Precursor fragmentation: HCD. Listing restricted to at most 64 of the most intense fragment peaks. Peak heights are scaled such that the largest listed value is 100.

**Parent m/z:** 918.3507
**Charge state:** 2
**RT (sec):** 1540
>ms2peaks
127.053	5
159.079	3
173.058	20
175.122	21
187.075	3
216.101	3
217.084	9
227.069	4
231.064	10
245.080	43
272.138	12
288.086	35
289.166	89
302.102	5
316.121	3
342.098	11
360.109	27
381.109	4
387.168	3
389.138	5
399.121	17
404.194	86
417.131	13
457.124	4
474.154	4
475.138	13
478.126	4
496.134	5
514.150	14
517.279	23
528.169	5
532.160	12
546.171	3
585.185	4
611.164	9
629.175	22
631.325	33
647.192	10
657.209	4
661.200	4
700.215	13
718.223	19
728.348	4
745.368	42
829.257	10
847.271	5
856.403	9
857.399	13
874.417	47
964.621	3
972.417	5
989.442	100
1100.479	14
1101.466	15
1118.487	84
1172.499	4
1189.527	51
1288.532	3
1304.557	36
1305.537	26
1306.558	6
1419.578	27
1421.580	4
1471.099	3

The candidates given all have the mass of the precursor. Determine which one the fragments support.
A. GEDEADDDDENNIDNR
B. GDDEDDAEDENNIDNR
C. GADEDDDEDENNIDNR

Best fit: B
The number of matched b and y ions is 11 for A, 19 for B and 11 for C.

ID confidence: firm
Peak labels:
- 989.442: y8
- 289.166: y2
- 404.194: y3
- 1118.487: y9
- 1189.527: y10
- 874.417: y7
- 245.080: int(DE)
- 745.368: y6
- 1304.557: y11
- 288.086: b3
- 631.325: y5
- 360.109: int(DDE)
- 1419.578: y12
- 517.279: y4
- 629.175: b6-H2O
- 175.122: y1
- 173.058: b2
- 718.223: b7
- 399.121: b4-H2O
- 1101.466: y9-NH3
- 1100.479: y9-H2O
- 514.150: b5-H2O
- 417.131: b4
- 475.138: int(DDED)
- 700.215: b7-H2O
- 532.160: b5
- 272.138: y2-NH3
- 342.098: int(DDE-H2O)
- 647.192: b6
- 231.064: int(DD)
- 829.257: b8-H2O
- 217.084: int(DE-CO)
- 856.403: y7-H2O
- 847.271: b8
- 972.417: y8-NH3
- 389.138: a4
- 302.102: int(DDA)
- 728.348: y6-NH3
- 1172.499: y10-NH3
- 227.069: int(DE-H2O)
- 159.079: int(DA-CO)
- 187.075: int(DA)
- 387.168: y3-NH3
- 316.121: int(DAE)